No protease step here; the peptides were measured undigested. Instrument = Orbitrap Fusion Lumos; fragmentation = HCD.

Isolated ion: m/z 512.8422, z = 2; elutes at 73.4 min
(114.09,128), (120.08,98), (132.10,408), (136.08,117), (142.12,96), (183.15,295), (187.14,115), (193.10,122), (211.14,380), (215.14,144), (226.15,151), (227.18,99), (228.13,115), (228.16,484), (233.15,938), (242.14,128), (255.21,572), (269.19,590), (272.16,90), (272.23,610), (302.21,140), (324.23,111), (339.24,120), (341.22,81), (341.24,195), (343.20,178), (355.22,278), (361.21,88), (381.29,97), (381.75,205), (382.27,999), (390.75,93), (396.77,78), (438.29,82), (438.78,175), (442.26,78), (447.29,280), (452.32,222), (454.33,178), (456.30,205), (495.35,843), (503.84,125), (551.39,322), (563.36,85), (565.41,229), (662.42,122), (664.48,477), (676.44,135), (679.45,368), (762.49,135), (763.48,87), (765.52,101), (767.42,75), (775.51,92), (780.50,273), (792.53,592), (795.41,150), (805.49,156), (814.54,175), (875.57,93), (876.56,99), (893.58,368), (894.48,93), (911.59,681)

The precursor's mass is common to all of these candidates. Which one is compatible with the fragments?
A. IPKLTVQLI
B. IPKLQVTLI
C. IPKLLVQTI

IPKLLVQTI, labeled C.

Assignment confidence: 0.99
Fragment annotation: y1 (132.10), y2 (233.15), y3 (361.21), y7 (814.54), y8 (911.59), y8^2+ (456.30), b2 (211.14), b3 (339.24), b4 (452.32), b5 (565.41), b6 (664.48), b7 (792.53), b7^2+ (396.77), b8 (893.58), b8^2+ (447.29), y1-18 (114.09), y2-18 (215.14), y3-18 (343.20), y4-18 (442.26), b6-17^2+ (324.23), b7-17 (775.51), b8-18 (875.57), b8-17 (876.56), b8-18^2+ (438.29), b8-17^2+ (438.78), a2 (183.15), prec-18^2+ (503.84), int(PK) (226.15), int(LL) (227.18), int(VQ) (228.13), int(LVQ) (341.22), int(PKLLV) (551.39), int(PKLLVQ) (679.45)